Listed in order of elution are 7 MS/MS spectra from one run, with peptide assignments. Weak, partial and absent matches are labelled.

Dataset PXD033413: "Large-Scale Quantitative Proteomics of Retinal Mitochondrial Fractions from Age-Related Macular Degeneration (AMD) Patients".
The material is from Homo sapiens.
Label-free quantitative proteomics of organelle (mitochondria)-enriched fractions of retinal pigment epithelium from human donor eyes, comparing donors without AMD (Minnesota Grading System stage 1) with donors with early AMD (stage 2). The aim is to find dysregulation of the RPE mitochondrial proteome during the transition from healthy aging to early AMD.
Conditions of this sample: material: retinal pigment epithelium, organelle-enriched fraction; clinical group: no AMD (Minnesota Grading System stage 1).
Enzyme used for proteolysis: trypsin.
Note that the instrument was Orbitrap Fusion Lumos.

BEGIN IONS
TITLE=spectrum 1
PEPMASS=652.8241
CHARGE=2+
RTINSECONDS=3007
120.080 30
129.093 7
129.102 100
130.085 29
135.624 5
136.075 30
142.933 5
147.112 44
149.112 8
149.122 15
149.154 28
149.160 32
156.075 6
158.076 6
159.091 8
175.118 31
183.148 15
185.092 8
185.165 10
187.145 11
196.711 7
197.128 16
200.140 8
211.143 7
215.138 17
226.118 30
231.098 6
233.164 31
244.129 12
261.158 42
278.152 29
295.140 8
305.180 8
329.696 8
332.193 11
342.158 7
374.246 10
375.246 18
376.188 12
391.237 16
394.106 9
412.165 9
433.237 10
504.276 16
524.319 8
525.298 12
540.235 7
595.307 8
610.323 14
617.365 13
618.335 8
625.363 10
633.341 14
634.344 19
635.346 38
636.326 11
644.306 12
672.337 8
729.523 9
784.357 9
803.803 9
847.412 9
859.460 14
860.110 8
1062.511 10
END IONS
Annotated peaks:
y1-H2O	129.102
y1-NH3	130.085
y1	147.112
y2-NH3	244.129
y2	261.158
y3	332.193
y4	433.237
y5	504.276
y11 2+	595.307
y6	617.365
precursor-NH3 2+	644.306
b7-NH3	784.357
y8	859.460
Ranked matches:
1. DSDKNQLATANK: near certain, 99%
Source protein: Peroxisomal bifunctional enzyme (EHHADH, Q08426)
Peptide ends: one end was not made by the enzyme

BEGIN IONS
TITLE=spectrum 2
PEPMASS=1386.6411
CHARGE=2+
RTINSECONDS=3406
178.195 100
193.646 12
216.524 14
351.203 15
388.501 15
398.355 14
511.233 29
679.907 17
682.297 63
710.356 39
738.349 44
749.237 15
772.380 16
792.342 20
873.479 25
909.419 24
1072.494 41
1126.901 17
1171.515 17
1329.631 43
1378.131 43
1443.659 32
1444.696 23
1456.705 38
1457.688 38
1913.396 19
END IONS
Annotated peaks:
y3	351.203
y4	511.233
y6	682.297
a8	710.356
b8	738.349
y8	909.419
y9	1072.494
y12	1329.631
precursor-NH3 2+	1378.131
b14	1443.659
Ranked matches:
1. SVNGATAHPHIENDGTVYNIGNC(+57.02)FGK: very likely, 90%
Source protein: Retinoid isomerohydrolase (RPE65, Q16518)
Peptide ends: one end was not made by the enzyme

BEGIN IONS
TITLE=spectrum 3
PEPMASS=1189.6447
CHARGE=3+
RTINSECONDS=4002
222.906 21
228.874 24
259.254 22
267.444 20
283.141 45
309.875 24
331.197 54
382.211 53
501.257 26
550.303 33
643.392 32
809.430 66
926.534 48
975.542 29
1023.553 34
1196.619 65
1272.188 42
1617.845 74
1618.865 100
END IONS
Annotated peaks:
internal PAN	283.141
y3	331.197
b4	382.211
b6	550.303
y17 2+	809.430
b11	1023.553
y12	1196.619
y26 2+	1272.188
y17	1617.845
Ranked matches:
1. VPANPASVSTVPSKLPTSSKPPGAVPSNALTNPAPSK with an M+1 precursor: toss-up, 60%

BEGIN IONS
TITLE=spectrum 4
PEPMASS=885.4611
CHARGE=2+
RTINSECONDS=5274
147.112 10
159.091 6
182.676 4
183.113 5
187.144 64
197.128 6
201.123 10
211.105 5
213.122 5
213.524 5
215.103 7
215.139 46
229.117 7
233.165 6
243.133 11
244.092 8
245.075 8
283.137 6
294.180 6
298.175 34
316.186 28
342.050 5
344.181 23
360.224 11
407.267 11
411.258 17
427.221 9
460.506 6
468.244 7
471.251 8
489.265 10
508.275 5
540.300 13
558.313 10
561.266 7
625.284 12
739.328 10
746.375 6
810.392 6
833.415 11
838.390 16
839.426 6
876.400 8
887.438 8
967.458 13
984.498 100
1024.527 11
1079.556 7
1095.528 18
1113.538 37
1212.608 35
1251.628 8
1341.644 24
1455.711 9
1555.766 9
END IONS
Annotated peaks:
y1	147.112
a2	187.144
b2-H2O	197.128
internal EV-CO	201.123
internal EV-H2O	211.105
b2	215.139
internal EV	229.117
internal LE	243.133
internal EN	244.092
b3-H2O	298.175
b3	316.186
internal TLE	344.181
y3	360.224
b4-H2O	411.258
y4-H2O	471.251
y4	489.265
b5-H2O	540.300
b5	558.313
internal PSD(-18.01)TIE	625.284
y8	887.438
y9	984.498
y10-H2O	1095.528
y10	1113.538
y11	1212.608
y12	1341.644
Ranked matches:
1. TITLEVEPSD(-18.01)TIENVK: toss-up, 55%
2. TITLEVEPSDT(-18.01)IENVK: long shot, 20%
3. TITLEVEPS(-18.01)DTIENVK: long shot, 15%
Positional isomers that this scan does not fully resolve.

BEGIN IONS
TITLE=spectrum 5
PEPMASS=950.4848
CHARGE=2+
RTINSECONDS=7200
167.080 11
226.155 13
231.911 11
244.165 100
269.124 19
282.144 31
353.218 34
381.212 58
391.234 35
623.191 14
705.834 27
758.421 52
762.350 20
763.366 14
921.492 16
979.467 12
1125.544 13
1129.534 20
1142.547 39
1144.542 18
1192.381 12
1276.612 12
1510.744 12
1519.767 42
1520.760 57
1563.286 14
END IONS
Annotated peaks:
y2-H2O	226.155
y2	244.165
internal PNG	269.124
b3	282.144
a4	353.218
b4	381.212
y3	391.234
y7	758.421
internal PIC(+57.02)DLY	762.350
y8	921.492
b10	1142.547
y13	1519.767
y13 iso1	1520.760
Ranked matches:
1. PPSVPIC(+57.02)DLYPNGVFPK: very likely, 90%
Source protein: Methionine aminopeptidase 2 (METAP2, P50579)
Peptide ends: one end was not made by the enzyme

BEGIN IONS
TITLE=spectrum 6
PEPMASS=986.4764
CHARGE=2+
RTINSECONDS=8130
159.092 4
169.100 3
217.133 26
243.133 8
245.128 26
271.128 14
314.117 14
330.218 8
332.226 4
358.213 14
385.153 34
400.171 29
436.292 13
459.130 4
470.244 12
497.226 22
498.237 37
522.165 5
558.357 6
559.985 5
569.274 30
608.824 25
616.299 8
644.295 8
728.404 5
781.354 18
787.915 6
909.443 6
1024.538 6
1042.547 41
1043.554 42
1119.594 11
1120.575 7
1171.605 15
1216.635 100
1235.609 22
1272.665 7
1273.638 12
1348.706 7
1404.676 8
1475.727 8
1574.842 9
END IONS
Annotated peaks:
b3	314.117
b4	385.153
a5	470.244
b5	498.237
y5	558.357
b6	569.274
y11-H2O	1024.538
y11	1042.547
y11 iso1	1043.554
y12	1171.605
Ranked matches:
1. C(+39.99)IGAIAMTEPGAGSDLQGIK: toss-up, 40%

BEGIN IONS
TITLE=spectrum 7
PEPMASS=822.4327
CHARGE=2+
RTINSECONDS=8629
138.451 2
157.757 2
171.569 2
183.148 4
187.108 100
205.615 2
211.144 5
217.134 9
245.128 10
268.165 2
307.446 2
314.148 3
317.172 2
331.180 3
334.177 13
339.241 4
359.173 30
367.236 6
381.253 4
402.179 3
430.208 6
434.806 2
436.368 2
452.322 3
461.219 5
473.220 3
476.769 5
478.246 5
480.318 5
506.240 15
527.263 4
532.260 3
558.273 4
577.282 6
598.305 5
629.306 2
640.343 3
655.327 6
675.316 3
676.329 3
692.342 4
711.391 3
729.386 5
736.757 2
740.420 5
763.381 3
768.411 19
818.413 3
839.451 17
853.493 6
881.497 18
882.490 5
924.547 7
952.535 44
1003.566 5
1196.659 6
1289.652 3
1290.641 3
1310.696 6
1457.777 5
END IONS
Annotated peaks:
a2	183.148
y2	187.108
b2	211.144
internal PF-CO	217.134
internal PF	245.128
internal PLG	268.165
y3	334.177
internal PFN	359.173
internal PLGV	367.236
b4	381.253
internal C(+57.02)AGI	402.179
y4-H2O	430.208
a5	452.322
b5	480.318
internal PFNF	506.240
internal PLGVC(+57.02)	527.263
internal PLGVC(+57.02)A	598.305
b6	640.343
y6-NH3	675.316
y6	692.342
b7	711.391
a8	740.420
y7	763.381
b8	768.411
b9	881.497
b10	952.535
b12	1196.659
b13	1310.696
b14	1457.777
Ranked matches:
1. LPLGVC(+57.02)AGIAPFNFPA: near certain, 99%
Source protein: Methylmalonate-semialdehyde/malonate-semialdehyde dehydrogenase [acylating], mitochondrial (ALDH6A1, Q02252)
Peptide ends: one end was not made by the enzyme